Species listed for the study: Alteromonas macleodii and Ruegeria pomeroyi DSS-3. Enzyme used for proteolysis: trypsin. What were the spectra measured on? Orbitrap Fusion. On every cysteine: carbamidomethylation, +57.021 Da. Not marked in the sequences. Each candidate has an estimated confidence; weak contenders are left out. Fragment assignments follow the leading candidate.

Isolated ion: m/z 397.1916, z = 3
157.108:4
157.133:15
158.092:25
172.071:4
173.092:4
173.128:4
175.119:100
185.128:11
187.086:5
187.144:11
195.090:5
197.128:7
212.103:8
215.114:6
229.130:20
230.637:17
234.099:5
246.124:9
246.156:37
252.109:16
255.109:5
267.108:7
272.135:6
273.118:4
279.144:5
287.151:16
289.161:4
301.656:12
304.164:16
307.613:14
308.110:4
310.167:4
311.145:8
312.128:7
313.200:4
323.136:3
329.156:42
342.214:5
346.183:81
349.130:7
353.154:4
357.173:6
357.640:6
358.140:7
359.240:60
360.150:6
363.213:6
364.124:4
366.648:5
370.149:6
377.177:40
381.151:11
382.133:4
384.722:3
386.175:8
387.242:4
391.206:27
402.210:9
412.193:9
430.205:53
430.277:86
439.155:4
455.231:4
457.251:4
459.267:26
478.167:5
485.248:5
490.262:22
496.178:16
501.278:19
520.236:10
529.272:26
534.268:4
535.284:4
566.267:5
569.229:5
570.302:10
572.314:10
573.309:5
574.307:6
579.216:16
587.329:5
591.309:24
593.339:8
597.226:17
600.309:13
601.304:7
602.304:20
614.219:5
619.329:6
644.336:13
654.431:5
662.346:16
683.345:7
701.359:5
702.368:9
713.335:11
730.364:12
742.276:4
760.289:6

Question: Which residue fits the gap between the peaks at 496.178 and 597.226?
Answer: That is a gap of 101.048, so it matches threonine (T) (residue mass 101.048).

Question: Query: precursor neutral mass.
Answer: By the relation M = (m/z − 1.00728) × 3, M is 1188.553 Da.

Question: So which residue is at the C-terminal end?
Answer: Arginine, symbol R.

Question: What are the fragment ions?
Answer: 157.108 is y1-H2O | 158.092 is y1-NH3 | 175.119 is y1 | 229.130 is y2-NH3 | 234.099 is b3-H2O | 246.156 is y2 | 252.109 is b3 | 342.214 is y3-NH3 | 353.154 is a4 | 359.240 is y3 | 364.124 is internal-HED-H2O | 381.151 is b4 | 382.133 is internal-HED | 430.277 is y4 | 439.155 is internal-GHED | 478.167 is b5-H2O | 496.178 is b5 | 569.229 is a6 | 579.216 is b6-H2O | 593.339 is y5 | 597.226 is b6 | 742.276 is b7-H2O | 760.289 is b7

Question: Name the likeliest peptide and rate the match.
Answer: GGHEDTYALAR (prob. 0.99)
Probably mixed in: RGDTVATLSDR/3 at m/z 397.54, with 329.156 is b3 | 377.177 is y3 | 430.205 is b4 | 490.262 is y4 | 529.272 is b5 | 591.309 is y5 | 600.309 is b6 | 662.346 is y6 | 701.359 is b7